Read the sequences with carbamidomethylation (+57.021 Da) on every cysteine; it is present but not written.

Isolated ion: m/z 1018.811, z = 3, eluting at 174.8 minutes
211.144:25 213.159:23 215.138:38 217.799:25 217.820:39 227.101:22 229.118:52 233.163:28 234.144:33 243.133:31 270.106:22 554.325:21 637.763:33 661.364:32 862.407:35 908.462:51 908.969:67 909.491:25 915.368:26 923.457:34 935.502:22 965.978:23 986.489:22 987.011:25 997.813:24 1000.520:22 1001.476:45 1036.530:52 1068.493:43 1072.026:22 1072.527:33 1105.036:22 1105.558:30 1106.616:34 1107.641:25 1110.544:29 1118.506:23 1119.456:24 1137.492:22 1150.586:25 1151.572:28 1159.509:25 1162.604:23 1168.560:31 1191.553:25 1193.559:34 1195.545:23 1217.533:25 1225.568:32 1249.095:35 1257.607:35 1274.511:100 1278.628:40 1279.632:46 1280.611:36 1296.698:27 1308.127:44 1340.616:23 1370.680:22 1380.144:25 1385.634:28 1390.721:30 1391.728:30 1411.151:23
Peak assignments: 908.969 -> y15²⁺ isotope; 1036.530 -> y9; 229.118 -> b2; 908.462 -> y15²⁺; 1280.611 -> y21-H2O²⁺; 1193.559 -> y20-CH4SO²⁺; 923.457 -> y8; 234.144 -> y2; 661.364 -> y6; 1225.568 -> y20²⁺; 1296.698 -> y11; 965.978 -> y16²⁺; 1411.151 -> b23²⁺
Putative peptide: LDFTQDQM(ox)EDYREAFLLFDRVGDSK (prob. 0.90)
Molecular formula: C134H200N34O46S
Matched intensity: 25%
Bond coverage: 9 of 24
Protein match: Myosin, light chain 1, alkali; skeletal, fast (myl1, Q6P0G6)
Position in protein: 41-65
Measured neutral mass: 3053.411 Da
Order not fixed by the main ion series: L1-D2, F3-Q5, D6-E9, Y11-A14, F15-L16, F18-D19, R20-D23, S24-K25

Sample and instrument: Sampled organism(s): Danio rerio. TCA precipitation, PreOmics iST tryptic digestion, C18 nanoLC (180 min gradient), Q Exactive Plus DDA top10 positive mode, label-free spectral counts. Conditions of this sample: material: whole brain homogenate. Protein cleavage by trypsin.